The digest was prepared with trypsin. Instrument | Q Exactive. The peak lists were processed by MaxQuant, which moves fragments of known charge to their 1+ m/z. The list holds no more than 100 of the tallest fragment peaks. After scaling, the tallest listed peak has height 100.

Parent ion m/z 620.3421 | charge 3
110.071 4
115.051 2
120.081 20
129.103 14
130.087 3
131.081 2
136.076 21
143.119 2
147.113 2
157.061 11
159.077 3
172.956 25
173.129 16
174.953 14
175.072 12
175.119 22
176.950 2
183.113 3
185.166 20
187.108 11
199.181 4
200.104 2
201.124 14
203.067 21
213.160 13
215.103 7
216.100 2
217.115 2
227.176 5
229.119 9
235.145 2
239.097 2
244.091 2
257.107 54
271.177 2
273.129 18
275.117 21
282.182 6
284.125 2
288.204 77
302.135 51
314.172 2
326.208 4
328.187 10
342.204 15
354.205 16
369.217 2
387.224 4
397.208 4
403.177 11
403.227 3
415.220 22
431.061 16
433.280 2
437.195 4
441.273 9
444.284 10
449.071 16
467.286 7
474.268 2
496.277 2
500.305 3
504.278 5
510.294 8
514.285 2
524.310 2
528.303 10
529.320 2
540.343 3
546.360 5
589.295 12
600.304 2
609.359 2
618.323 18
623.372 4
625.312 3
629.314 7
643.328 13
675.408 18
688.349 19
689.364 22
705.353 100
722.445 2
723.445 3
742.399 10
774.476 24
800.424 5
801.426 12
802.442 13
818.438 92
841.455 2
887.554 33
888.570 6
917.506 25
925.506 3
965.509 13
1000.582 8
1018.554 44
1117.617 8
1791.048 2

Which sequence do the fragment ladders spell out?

The uncharged mass of the precursor at m/z 620.3421 (3+) is 1858.004 Da.

y series from the C-terminal end, starting value H2O + H+ (19.018):
y1 175.119: +156.101 = R
y2 288.204: +113.085 = L/I
y3 403.227: +115.023 = D
y4 504.278: +101.051 = T
y5 618.323: +114.045 = N
y6 705.353: +87.030 = S
y7 818.438: +113.085 = L/I
y8 917.506: +99.068 = V
y9 1018.554: +101.048 = T
y10 1117.617: +99.063 = V
Spacing between the final y ion and MH+: 741.39 = a gap that this step does not resolve

b series, reading in from the N-terminus, initial value a proton (1.007):
b2 203.067: +202.060 = possibly A + M, or D + S (order not shown)
b3 302.135: +99.068 = V
b4 415.220: +113.085 = L/I
b5 528.303: +113.083 = L/I
b6 643.328: +115.025 = D
b7 742.399: +99.071 = V

Combined: (202.060 Da)VLLDVVTVLSNTDLR. These steps give only the mass of each gap. L stands for leucine or isoleucine, which have the same mass.

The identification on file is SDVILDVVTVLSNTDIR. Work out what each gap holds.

202.060: SD, 202.059 by calculation
Whole peptide: calculated 1858.005 Da, measured 1858.004.

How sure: 99%
Peak assignments: {"internal-VT-CO": 173.129, "a2": 175.072, "y1": 175.119, "internal-VT-H2O": 183.113, "internal-VI-CO": 185.166, "internal-DV-CO": 187.108, "internal-IL-CO": 199.181, "internal-VT": 201.124, "b2": 203.067, "internal-VI": 213.160, "internal-DV": 215.103, "internal-NT": 216.100, "internal-IL": 227.176, "internal-LD": 229.119, "y2-NH3": 271.177, "b3-H2O": 284.125, "y2": 288.204, "b3": 302.135, "internal-DVV": 314.172, "internal-DVI": 328.187, "internal-ILD": 342.204, "a4": 387.224, "b4-H2O": 397.208, "y3": 403.227, "b4": 415.220, "internal-DVIL": 441.273, "a5": 500.305, "y4": 504.278, "b5-H2O": 510.294, "b5": 528.303, "y5": 618.323, "b6": 643.328, "y6": 705.353, "b7": 742.399, "y7-H2O": 800.424, "y7": 818.438, "y8": 917.506, "y9": 1018.554, "y10": 1117.617}